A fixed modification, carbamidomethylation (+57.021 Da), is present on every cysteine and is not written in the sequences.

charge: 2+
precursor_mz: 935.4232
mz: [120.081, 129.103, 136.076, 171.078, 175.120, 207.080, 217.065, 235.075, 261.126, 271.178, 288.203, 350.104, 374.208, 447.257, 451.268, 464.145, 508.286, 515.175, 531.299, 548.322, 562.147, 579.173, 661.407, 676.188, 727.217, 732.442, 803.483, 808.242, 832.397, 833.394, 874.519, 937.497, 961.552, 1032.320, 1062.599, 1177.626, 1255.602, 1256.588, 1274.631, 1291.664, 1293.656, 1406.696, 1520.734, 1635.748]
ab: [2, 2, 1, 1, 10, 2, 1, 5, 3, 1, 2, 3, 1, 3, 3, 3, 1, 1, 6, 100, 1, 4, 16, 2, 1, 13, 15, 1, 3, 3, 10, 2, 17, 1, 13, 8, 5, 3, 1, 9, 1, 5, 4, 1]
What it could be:
- M[+15.9949]SDNDNDTSAAAIPYIR	99%
Elemental formula: C76H120N22O31S
Bond coverage: 15 of 16
Precursor neutral mass: 1868.832 Da
Residues the ladder does not order: M1-S2
Explained peaks: 136.076 = immonium Y | 171.078 = b2-CH4SO | 175.120 = y1 | 207.080 = a2 | 217.065 = b2-H2O | 235.075 = b2 | 261.126 = internal-PY | 271.178 = y2-NH3 | 288.203 = y2 | 350.104 = b3 | 374.208 = internal-IPY | 451.268 = y3 | 464.145 = b4 | 515.175 = b5-CH4SO | 531.299 = y4-NH3 | 548.322 = y4 | 562.147 = b5-NH3 | 579.173 = b5 | 661.407 = y5 | 676.188 = b6-NH3 | 732.442 = y6 | 803.483 = y7 | 808.242 = b7 | 874.519 = y8 | 961.552 = y9 | 1062.599 = y10 | 1177.626 = y11 | 1274.631 = y12-NH3 | 1291.664 = y12 | 1406.696 = y13 | 1520.734 = y14 | 1635.748 = y15

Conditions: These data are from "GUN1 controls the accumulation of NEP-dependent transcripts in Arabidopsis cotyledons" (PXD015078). The biological material was derived from Arabidopsis thaliana. The sample: strain: Col-0; genotype: wild type; material: seedlings (cotyledons); treatment: lincomycin; time: 6 days after sowing; extract: soluble protein fraction. Protease: trypsin. Acquisition instrument: Q Exactive.